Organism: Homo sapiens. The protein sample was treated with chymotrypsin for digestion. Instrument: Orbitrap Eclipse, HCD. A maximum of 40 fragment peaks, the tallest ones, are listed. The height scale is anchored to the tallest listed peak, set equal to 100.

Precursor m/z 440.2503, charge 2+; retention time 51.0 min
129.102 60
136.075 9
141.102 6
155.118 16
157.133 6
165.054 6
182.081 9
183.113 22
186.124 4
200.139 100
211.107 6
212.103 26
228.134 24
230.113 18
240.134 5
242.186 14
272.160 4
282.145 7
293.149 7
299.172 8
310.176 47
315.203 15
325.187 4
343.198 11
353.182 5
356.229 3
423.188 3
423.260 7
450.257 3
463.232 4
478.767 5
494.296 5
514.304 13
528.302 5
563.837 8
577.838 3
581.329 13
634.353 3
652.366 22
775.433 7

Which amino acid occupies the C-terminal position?
Y = tyrosine.

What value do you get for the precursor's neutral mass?
In daltons, 878.486, from (m/z − 1.00728) × 2.

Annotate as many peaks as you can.
136.075 is immonium Y | 182.081 is y1+ | 200.139 is a2+ | 211.107 is b2-NH3+ | 212.103 is internal-ASA-H2O | 228.134 is b2+ | 230.113 is internal-ASA | 242.186 is internal-IK | 272.160 is internal-LAS | 282.145 is b3-NH3+ | 293.149 is y2-NH3+ | 299.172 is b3+ | 310.176 is y2+ | 343.198 is internal-LASA | 423.260 is y3+ | 494.296 is y4+ | 581.329 is y5+ | 634.353 is y6-H2O+ | 652.366 is y6+

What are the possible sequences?
NLASAIKY
Est. probability: 0.99

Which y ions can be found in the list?
y1, y2, y3, y4, y5 and y6.

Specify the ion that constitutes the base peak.
Identity of m/z 200.139: a2+ - the first 2 residues (NL), charge 1+, minus CO.

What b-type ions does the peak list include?
b2 and b3.

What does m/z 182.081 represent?
m/z 182.081 = y1+; the last residue (Y), charge 1+.